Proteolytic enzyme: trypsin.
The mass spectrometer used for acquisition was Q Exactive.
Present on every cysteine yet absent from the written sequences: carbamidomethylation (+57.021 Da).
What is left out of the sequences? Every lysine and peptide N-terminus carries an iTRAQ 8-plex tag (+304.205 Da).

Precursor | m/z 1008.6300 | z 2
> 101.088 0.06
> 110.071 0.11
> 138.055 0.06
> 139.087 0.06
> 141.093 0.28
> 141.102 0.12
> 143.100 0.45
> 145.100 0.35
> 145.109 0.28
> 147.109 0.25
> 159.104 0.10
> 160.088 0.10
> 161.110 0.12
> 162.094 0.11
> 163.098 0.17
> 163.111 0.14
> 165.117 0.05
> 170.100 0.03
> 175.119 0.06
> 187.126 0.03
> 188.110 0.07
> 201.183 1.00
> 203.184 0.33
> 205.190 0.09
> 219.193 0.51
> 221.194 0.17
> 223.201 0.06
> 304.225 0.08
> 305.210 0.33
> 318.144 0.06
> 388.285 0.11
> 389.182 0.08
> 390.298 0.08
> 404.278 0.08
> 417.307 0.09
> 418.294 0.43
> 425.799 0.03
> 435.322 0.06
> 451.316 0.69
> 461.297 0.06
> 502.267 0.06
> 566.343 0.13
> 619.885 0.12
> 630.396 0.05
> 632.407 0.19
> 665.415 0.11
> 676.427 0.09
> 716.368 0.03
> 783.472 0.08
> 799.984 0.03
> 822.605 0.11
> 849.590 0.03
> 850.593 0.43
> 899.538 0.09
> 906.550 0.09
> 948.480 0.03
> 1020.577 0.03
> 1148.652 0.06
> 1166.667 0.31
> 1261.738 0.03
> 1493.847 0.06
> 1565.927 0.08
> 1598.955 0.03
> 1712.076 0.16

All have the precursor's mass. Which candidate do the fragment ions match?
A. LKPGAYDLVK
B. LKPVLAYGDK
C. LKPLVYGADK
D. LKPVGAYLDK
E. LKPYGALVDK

Selected: E, LKPYGALVDK.

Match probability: 99%
Identified fragments: {"y1": 451.316, "y2": 566.343, "y3": 665.415, "y6": 906.550, "y8": 1166.667, "y9": 1598.955, "y9^2+": 799.984, "b1": 418.294, "b2": 850.593, "b6^2+": 619.885, "b7^2+": 676.427, "b9^2+": 783.472, "y8-H2O": 1148.652, "a1": 390.298, "PYG internal": 318.144, "PYGA internal": 389.182, "whole tag": 305.210}